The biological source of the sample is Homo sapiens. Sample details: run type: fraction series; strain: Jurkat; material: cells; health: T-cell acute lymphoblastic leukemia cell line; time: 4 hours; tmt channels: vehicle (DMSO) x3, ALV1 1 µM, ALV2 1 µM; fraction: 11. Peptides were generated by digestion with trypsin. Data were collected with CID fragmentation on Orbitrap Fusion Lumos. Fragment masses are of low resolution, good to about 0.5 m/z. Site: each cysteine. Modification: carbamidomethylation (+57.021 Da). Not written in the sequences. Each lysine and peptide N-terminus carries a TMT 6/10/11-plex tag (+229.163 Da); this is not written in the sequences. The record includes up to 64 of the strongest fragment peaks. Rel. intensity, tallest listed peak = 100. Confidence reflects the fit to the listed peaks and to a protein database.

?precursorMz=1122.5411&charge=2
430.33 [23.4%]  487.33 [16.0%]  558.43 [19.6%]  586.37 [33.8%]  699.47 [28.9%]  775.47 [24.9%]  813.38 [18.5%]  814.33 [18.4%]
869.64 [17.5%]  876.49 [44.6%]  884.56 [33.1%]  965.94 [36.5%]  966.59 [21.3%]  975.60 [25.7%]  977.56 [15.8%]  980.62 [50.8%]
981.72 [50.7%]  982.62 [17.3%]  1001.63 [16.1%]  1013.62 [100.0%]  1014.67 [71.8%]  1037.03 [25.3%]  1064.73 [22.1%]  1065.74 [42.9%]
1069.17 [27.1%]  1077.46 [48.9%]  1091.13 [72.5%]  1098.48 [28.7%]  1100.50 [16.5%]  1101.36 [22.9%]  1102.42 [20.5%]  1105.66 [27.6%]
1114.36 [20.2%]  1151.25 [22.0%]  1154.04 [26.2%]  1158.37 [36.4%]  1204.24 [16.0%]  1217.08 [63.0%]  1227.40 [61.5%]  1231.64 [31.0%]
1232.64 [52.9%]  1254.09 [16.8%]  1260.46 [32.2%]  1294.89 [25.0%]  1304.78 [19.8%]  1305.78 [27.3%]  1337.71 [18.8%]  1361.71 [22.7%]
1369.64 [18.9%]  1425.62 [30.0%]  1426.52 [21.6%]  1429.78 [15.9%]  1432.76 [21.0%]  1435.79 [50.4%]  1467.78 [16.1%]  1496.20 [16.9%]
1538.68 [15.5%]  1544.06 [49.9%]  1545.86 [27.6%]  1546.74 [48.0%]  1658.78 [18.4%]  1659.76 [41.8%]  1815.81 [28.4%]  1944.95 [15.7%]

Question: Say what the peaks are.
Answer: b2 (430.33) | b3 (487.33) | a4 (558.43) | b4 (586.37) | b5 (699.47) | b6 (813.38) | b7 (884.56) | b8 (1013.62) | b8 M+1 (1014.67) | y8-H2O (1100.50) | y9 (1231.64) | b11 (1337.71) | y12 (1545.86) | y13 (1658.78) | a15 (1944.95)

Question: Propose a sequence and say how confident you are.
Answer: AEGVINAEIPNCWECPR (near certain, 99%)

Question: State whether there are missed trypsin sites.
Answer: Missed sites: 0.

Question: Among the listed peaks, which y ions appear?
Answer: y9, y12 and y13.

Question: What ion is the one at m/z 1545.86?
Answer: Assignment for m/z 1545.86: y12, i.e. the last 12 residues (NAEIPNCWECPR), charge 1+.